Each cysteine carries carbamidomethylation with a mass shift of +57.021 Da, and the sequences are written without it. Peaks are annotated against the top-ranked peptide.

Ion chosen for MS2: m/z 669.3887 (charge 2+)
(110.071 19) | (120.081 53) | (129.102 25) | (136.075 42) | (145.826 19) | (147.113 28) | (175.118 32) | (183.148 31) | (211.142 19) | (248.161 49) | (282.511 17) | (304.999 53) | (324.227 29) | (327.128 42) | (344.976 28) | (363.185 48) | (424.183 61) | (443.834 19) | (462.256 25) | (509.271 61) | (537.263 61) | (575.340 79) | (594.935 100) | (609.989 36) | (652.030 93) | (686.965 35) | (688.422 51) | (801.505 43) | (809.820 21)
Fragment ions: 129.102 -> y1-H2O, 147.113 -> y1, 183.148 -> int PL-CO, 211.142 -> int PL, 248.161 -> y2, 324.227 -> int PLL, 327.128 -> b3, 363.185 -> y3, 424.183 -> b4, 462.256 -> y4, 509.271 -> a5, 537.263 -> b5, 575.340 -> y5, 688.422 -> y6, 801.505 -> y7
First choice: (-17.03)-QTNPLLILVDTK
Conf.: 0.99
Precursor mass error: +2.0 ppm; Backbone bonds with an ion: 9 of 11; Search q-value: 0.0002; Precursor neutral mass: 1336.763 Da

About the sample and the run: The proteins were cleaved with trypsin. The instrument was Q Exactive HF-X, and the fragmentation method was HCD.